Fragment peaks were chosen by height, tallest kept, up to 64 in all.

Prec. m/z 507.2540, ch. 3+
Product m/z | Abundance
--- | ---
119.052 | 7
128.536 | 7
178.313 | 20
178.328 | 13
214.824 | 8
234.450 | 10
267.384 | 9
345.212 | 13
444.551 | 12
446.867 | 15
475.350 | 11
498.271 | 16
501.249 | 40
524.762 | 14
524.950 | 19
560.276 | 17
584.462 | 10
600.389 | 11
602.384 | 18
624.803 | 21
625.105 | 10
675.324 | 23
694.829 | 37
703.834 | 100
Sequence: LGTEASHHENVPTK (0.90)
Modified residues: none
Chemical formula: C64H102N20O23
Theoretical neutral mass: 1518.7427 Da
Matched intensity: 58%
Backbone bonds with an ion: 6 of 13
Residues the ladder does not order: S6-V11, P12-K14
Peak identities: 703.834 is y13^2+, 501.249 is precursor-H2O^3+, 694.829 is y13-H2O^2+, 675.324 is y12^2+, 624.803 is y11^2+, 560.276 is y10^2+, 524.762 is y9^2+, 345.212 is y3

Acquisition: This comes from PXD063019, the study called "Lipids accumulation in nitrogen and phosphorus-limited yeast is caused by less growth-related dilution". The study covers Yarrowia lipolytica and Rhodotorula toruloides. Proteolysis was carried out with trypsin. Precursor fragmentation: HCD.